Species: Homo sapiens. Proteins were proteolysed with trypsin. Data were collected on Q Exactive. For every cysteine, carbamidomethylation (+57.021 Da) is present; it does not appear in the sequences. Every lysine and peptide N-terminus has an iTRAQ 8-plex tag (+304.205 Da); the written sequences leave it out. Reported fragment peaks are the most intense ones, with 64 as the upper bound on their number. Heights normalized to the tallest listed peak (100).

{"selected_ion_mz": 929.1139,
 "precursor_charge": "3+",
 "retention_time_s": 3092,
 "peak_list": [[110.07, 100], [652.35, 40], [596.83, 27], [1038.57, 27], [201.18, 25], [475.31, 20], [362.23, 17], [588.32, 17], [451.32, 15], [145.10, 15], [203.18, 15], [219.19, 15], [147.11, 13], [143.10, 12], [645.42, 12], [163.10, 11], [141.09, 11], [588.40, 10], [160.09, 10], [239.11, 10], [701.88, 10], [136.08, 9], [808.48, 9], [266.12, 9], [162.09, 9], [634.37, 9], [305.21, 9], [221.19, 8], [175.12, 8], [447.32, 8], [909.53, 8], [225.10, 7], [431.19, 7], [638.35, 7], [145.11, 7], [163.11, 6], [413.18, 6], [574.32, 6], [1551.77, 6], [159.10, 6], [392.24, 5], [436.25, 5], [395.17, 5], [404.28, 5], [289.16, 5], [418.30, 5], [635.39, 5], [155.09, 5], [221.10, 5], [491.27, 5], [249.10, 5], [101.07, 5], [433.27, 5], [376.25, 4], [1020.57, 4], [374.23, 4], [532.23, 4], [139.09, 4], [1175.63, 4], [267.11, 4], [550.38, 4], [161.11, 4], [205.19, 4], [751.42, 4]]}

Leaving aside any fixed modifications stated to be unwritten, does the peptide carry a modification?
None to report.

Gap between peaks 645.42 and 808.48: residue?
The gap comes to 163.06. The residue that fits is tyrosine (Y), residue mass 163.06.

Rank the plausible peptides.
{"GILGYTEHQVVSSDFNSDTHSST": "99%"}

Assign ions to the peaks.
immonium Q = 101.07 | immonium H = 110.07 | immonium Y = 136.08 | int(TH-18) = 221.10 | int(HS) = 225.10 | int(TH) = 239.11 | int(EH-18) = 249.10 | int(HQ) = 266.12 | int(EH) = 267.11 | b1 = 362.23 | int(EHQ) = 395.17 | y4-18 = 413.18 | y4 = 431.19 | a2 = 447.32 | b2 = 475.31 | y5 = 532.23 | b8^2+ = 588.32 | b3 = 588.40 | b4 = 645.42 | b9^2+ = 652.35 | b10^2+ = 701.88 | b11^2+ = 751.42 | b5 = 808.48 | b6 = 909.53 | b7-18 = 1020.57 | b7 = 1038.57 | b8 = 1175.63